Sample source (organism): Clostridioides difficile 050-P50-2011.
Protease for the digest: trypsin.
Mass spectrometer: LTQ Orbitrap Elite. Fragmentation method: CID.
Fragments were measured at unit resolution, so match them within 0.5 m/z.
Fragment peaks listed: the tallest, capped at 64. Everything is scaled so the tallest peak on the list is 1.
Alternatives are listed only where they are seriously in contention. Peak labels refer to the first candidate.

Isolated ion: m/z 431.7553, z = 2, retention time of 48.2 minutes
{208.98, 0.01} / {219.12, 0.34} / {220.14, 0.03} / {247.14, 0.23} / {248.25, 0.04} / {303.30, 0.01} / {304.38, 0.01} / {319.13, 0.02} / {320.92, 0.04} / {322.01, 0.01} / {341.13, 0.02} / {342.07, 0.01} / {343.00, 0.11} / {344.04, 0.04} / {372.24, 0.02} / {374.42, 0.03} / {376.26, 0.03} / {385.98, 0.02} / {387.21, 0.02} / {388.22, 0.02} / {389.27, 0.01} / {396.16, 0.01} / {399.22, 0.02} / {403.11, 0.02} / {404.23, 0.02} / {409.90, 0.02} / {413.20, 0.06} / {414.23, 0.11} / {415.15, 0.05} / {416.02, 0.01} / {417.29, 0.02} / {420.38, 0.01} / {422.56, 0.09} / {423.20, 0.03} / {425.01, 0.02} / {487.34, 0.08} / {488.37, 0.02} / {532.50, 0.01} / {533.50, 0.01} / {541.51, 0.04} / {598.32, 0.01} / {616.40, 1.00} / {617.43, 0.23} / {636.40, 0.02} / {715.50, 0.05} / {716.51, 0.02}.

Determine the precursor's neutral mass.
Result 861.496 Da; calc: (m/z − 1.00728) × 2.

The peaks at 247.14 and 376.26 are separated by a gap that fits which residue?
A residue mass of 129.04, that of glutamate (E), matches the observed gap of 129.12.

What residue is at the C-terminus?
It is lysine (K).

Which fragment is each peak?
y3 +NIK (374.42) | y4 +L (487.34) | y5 +E (616.40) | y6 +V (715.50) | b2 +FV (247.14) | b3 +E (376.26) | b6 +LNI (716.51) | a2 (219.12) | p-H2O 2+ (422.56) | y4 isotope (488.37) | y5 isotope (617.43)

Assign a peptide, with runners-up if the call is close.
FVELNIK [secure, 99%]

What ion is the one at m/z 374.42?
The peak at m/z 374.42 is y3: the last 3 residues (NIK), charge 1+.

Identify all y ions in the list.
y3, y4, y5 and y6.

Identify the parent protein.
Indolepyruvate oxidoreductase subunit beta (iorB, A0AAX3GYG2), residues 174 to 180.

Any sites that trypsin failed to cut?
No missed sites.